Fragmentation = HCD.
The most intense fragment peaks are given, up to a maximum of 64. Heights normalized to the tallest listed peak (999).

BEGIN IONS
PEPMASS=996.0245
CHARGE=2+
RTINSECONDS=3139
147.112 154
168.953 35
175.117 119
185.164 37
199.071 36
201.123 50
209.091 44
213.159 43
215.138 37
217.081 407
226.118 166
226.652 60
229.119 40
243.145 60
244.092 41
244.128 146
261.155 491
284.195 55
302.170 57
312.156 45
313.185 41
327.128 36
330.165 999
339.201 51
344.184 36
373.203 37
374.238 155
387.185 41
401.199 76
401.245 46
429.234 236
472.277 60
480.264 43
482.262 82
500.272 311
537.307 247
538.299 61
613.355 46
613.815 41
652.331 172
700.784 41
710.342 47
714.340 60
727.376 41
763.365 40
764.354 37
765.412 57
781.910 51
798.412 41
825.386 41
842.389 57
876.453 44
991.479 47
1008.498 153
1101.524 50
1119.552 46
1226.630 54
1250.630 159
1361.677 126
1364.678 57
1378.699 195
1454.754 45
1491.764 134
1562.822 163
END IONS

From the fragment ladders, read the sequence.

Precursor m/z 996.0245, charge 2+, neutral mass 1990.034 Da.

y-ion series, C-terminus onward, starting at 19.018 (water plus a proton):
y1 147.112: +128.094 = K
y2 261.155: +114.043 = N
y3 374.238: +113.083 = L/I
y4 537.307: +163.069 = Y
y5 652.331: +115.024 = D
y6 765.412: +113.081 = L/I
y8 1008.498: +243.086 = a gap that fits D + Q, or E + N, or G + W (order open)
y10 1250.630: +242.132 = a gap that fits E + L/I, or K + N (order open)
y11 1378.699: +128.069 = Q
y12 1491.764: +113.065 = L/I
Delta (MH+ - last y): 499.28 = a gap that this step does not resolve

Start at 1.007 (a proton) and follow the b series from the N-terminus:
b2 217.081: +216.074 = a gap that fits D + T, or E + S (order open)
b3 330.165: +113.084 = L/I
b4 429.234: +99.069 = V
b5 500.272: +71.038 = A
b6 613.355: +113.083 = L/I
b? 1226.630: +613.275 = a gap that this step does not resolve
b? 1454.754: +228.124 = a gap that fits D + L/I, or E + V (order open)

Putting the steps together: (216.074 Da)LVALQ(242.132 Da)(243.086 Da)LDYLNK. This is not a full sequence. Leu and Ile weigh the same, so both are written L.

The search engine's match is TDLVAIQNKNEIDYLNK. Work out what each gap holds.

216.074 Da is TD, whose residues add up to 216.075.
242.132 Da is NK, whose residues add up to 242.138.
243.086 Da is NE, whose residues add up to 243.086.
The whole peptide comes to 1990.037 Da, against 1990.034 measured.

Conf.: confident, 99%
Annotation: y_1 = 147.112 | internal-LV-28 = 185.164 | b_2-18 = 199.071 | internal-DL-28 = 201.123 | internal-LV = 213.159 | b_2 = 217.081 | internal-DL = 229.119 | y_2-18 = 243.145 | internal-NE = 244.092 | y_2-17 = 244.128 | y_2 = 261.155 | internal-LVA = 284.195 | a_3 = 302.170 | b_3-18 = 312.156 | internal-AIQ = 313.185 | b_3 = 330.165 | y_3 = 374.238 | b_4 = 429.234 | a_5 = 472.277 | b_5-18 = 482.262 | b_5 = 500.272 | y_4 = 537.307 | b_6 = 613.355 | b_11^2 = 613.815 | y_5 = 652.331 | y_6 = 765.412 | y_13^2 = 781.910 | y_7-18 = 876.453 | y_8-17 = 991.479 | y_8 = 1008.498 | y_9-17 = 1119.552 | b_11 = 1226.630 | y_10 = 1250.630 | y_11-17 = 1361.677 | y_11 = 1378.699 | b_13 = 1454.754 | y_12 = 1491.764 | y_13 = 1562.822